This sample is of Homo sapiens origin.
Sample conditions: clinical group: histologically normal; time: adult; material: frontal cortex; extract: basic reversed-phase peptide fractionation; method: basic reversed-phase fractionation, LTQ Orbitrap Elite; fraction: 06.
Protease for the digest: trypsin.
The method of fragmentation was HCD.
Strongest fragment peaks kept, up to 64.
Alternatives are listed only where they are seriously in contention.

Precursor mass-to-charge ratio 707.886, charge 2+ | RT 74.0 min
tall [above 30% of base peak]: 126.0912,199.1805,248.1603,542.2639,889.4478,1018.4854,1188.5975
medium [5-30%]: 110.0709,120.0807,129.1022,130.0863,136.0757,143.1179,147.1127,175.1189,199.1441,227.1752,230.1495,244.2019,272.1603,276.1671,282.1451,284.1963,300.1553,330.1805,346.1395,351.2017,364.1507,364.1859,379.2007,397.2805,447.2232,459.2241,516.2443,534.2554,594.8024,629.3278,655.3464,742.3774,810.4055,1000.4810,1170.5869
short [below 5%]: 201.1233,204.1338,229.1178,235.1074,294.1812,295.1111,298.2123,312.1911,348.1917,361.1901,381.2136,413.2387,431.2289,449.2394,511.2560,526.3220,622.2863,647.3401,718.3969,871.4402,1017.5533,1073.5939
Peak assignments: y1+ +K = 147.1127; y2+ +T = 248.1603; y3+ +M = 379.2007; y4+ +Y = 542.2639; y5+ +I = 655.3464; y6+ +S = 742.3774; y7+ +F = 889.4478; y8+ +E = 1018.4854; y9+ +K[Acetyl] = 1188.5975; y9++ = 594.8024; b2+ +LI = 227.1752; b3+ +K[Acetyl] = 397.2805; b4+ +E = 526.3220; y1-H2O+ = 129.1022; y1-NH3+ = 130.0863; y2-H2O+ = 230.1495; y3-H2O+ = 361.1901; y7-H2O+ = 871.4402; y8-H2O+ = 1000.4810; y9-H2O+ = 1170.5869; a2+ = 199.1805; int SI = 201.1233; int FS = 235.1074; int K[Acetyl]E-CO = 272.1603; int K[Acetyl]E-H2O = 282.1451; int IK[Acetyl] = 284.1963; int YM = 295.1111; int K[Acetyl]E = 300.1553; int FSI-H2O = 330.1805; int EFS-H2O = 346.1395; int FSI = 348.1917; int EFS = 364.1507; int SIY = 364.1859; int IK[Acetyl]E = 413.2387; int K[Acetyl]EF = 447.2232; int FSIY = 511.2560; int K[Acetyl]EFS = 534.2554; immonium F = 120.0807; immonium K(ac)-NH3 = 126.0912; immonium Y = 136.0757; immonium K(ac) = 143.1179
Peptide call: LIK[Acetyl]EFSIYMTK
Reliability: 99%
Alternatives: none
Formula: C67H107N13O18S | Intensity explained: 85% | Backbone bonds with an ion: 9 of 10